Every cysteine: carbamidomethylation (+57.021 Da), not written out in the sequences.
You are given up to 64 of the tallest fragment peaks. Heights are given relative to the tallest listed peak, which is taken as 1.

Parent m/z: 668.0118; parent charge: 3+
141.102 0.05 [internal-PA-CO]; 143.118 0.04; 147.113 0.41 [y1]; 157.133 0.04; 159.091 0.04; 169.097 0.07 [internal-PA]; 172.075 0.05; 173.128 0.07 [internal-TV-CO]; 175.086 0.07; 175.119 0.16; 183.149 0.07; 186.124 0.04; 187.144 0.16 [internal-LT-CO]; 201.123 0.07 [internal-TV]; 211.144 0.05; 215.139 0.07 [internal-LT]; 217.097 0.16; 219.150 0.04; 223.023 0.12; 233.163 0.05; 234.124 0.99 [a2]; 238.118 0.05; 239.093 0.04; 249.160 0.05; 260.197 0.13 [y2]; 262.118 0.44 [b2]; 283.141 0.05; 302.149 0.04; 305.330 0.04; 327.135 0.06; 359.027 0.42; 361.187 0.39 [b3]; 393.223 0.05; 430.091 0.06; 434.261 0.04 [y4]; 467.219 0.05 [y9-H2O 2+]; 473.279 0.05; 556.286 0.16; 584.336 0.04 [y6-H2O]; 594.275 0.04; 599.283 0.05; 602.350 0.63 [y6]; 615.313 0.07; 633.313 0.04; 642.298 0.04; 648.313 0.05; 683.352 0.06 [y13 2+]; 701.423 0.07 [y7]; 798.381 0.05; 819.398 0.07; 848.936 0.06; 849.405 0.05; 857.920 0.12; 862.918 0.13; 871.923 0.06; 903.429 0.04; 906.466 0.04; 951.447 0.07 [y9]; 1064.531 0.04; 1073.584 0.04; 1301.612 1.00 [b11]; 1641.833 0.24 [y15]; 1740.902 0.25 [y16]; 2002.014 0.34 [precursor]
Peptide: NFVYLTITVPDVPASSLK plus a calcium ion in place of two protons (+37.947 Da), site not determined
Posterior probability: 0.90
Protein: CS domain-containing protein (BJF96_g276, A0A2J8CMA8) | Location: 24-41 | Observed mass: 2001.014 Da

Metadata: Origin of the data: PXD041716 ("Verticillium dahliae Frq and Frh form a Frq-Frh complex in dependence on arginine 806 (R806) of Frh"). Biological source: Verticillium dahliae JR2. Sample details: strain: JR2; material: mycelium; medium: simulated xylem medium; time: 2 days; extract: GFP pull-down eluate. The digestion used trypsin. The instrument was Q Exactive HF. Fragments with a clear isotope pattern were recalculated as singly charged ions.